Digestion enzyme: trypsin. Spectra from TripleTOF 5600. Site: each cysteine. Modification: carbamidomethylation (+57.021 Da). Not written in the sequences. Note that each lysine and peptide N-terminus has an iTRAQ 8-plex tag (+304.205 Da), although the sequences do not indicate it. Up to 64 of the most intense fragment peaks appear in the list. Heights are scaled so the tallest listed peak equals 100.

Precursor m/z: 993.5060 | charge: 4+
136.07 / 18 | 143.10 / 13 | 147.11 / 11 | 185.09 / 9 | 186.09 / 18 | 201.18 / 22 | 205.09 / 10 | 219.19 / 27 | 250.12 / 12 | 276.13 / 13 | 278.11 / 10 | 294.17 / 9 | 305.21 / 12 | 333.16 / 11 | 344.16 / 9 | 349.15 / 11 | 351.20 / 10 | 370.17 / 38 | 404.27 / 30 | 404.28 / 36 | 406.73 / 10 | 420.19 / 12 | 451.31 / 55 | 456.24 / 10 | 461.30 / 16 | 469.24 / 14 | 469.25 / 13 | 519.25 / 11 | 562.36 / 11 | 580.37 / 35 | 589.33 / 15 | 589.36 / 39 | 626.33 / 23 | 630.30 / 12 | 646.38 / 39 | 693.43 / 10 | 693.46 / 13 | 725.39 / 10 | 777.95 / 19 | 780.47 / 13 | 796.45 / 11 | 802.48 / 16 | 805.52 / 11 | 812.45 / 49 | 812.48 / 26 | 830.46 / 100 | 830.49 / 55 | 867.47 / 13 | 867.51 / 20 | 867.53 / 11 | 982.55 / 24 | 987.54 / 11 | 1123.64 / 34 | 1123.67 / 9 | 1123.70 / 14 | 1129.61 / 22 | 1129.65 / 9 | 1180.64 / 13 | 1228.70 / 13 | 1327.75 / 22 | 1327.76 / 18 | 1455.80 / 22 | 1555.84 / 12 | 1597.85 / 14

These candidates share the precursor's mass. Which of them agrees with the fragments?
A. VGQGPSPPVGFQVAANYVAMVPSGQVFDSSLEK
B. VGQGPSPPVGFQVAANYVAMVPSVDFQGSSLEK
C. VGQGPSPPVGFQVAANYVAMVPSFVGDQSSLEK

Option A, VGQGPSPPVGFQVAANYVAMVPSGQVFDSSLEK.

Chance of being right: 0.99
Ions assigned: 830.46 b6 | 451.31 y1 | 812.45 b6-H2O | 646.38 b4 | 589.36 b3 | 370.17 internal QGPS | 404.28 b1 | 580.37 y2 | 1123.64 b9 | 982.55 y6 | 626.33 internal PPVGFQ | 1455.80 b12 | 1327.75 b11 | 1129.61 y7 | 867.51 y5 | 461.30 b2 | 1597.85 y12 | 780.47 y4 | 276.13 internal FQ | 1180.64 b10 | 693.46 y3 | 420.19 internal AANY | 305.21 cleaved tag | 562.36 y2-H2O | 349.15 internal ANY | 333.16 internal GFQ | 351.20 internal PPVG